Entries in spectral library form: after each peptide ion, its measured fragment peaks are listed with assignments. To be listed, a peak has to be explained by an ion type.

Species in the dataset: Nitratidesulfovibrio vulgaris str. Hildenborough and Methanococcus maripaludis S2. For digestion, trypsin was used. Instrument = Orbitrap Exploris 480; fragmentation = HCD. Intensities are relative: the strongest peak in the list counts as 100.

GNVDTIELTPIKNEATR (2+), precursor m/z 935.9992
172.072 20 b2
175.120 6 y1
215.141 3 TI internal
243.145 3 a3
271.141 7 b3
316.151 3 VDT internal
344.184 4 TIE internal
347.206 7 y3
386.168 9 b4
459.214 6 DTIE internal
469.206 9 b5-H2O
470.191 7 b5-NH3
476.250 3 y4
487.217 21 b5
572.307 6 a6
582.291 11 b6-H2O
583.281 7 b6-NH3
590.291 10 y5
600.302 9 b6
636.354 7 y11++
692.899 7 y12++
711.331 7 b7-H2O
712.323 8 b7-NH3
718.388 10 y6
729.344 10 b7
743.422 14 y13++
743.921 15 y13++ isotope
800.932 9 y14++
801.437 11 y14++ isotope
824.416 3 b8-H2O
825.410 4 b8-NH3
842.432 6 b8
850.471 7 y15++
911.498 4 y8-NH3
925.470 4 b9-H2O
926.996 14 parent-H2O++
927.494 28 parent-NH3++
928.524 100 y8
943.477 6 b9
1029.574 56 y9
1142.658 37 y10
1253.692 4 y11-H2O
1271.700 56 y11
1384.789 15 y12
1485.834 7 y13
1600.872 6 y14
ID confidence: 99%